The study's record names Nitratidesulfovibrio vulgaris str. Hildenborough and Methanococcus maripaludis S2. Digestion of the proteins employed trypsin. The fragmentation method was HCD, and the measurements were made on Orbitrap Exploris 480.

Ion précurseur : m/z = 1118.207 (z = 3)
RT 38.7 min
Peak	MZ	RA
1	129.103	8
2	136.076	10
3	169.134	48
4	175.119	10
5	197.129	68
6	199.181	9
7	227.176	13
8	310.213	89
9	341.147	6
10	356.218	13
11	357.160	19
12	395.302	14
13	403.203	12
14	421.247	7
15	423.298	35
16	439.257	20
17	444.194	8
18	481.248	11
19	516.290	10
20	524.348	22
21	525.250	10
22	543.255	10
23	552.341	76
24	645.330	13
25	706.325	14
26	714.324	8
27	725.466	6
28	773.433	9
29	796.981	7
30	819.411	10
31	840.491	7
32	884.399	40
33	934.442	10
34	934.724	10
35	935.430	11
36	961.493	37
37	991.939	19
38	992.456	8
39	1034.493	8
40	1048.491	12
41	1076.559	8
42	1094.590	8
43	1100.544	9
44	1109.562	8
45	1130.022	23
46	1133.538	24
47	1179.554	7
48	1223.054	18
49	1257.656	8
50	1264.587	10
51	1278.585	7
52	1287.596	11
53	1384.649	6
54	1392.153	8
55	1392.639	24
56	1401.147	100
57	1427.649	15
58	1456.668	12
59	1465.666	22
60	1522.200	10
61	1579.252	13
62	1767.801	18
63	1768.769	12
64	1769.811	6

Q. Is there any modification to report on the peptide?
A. No modifications to list.

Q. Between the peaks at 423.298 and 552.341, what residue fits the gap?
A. Gap 129.043: glutamate (E), residue mass 129.043.

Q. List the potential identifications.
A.
- PVLLEPMQSVYINTPQDYMGDGMKEINNR, 0.99

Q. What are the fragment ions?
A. y(1) at 175.119, y(3) at 403.203, y(4) at 516.290, y(5) at 645.330, y(6) at 773.433, y(8) at 961.493, y(8)++ at 481.248, y(10) at 1133.538, y(11) at 1264.587, y(12) at 1427.649, y(12)++ at 714.324, y(15) at 1767.801, y(15)++ at 884.399, y(17)++ at 991.939, y(18)++ at 1048.491, y(19)++ at 1130.022, y(20)++ at 1179.554, y(21)++ at 1223.054, y(24)++ at 1401.147, y(25)++ at 1465.666, y(26)++ at 1522.200, b(2) at 197.129, b(3) at 310.213, b(4) at 423.298, b(5) at 552.341, b(10) at 1094.590, b(11) at 1257.656, y(22)-NH3++ at 1278.585, y(24)-H2O++ at 1392.153, y(24)-NH3++ at 1392.639, y(25)-H2O++ at 1456.668, a(2) at 169.134, a(4) at 395.302, a(5) at 524.348, int LL-CO at 199.181, int LL at 227.176, int PQD at 341.147, int LLE at 356.218, int PMQ at 357.160, int PMQS at 444.194, int PMQSVY at 706.325, Y immonium at 136.076

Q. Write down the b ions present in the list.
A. b2, b3, b4, b5, b10 and b11.

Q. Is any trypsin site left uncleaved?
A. 1, after K24.

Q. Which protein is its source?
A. Elongation factor 2 (fusA, Q6LXI2, Methanococcus maripaludis), residues 626 to 654.

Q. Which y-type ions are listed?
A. y1, y3, y4, y5, y6, y8, y10, y11, y12, y15, y17, y18, y19, y20, y21, y24, y25 and y26.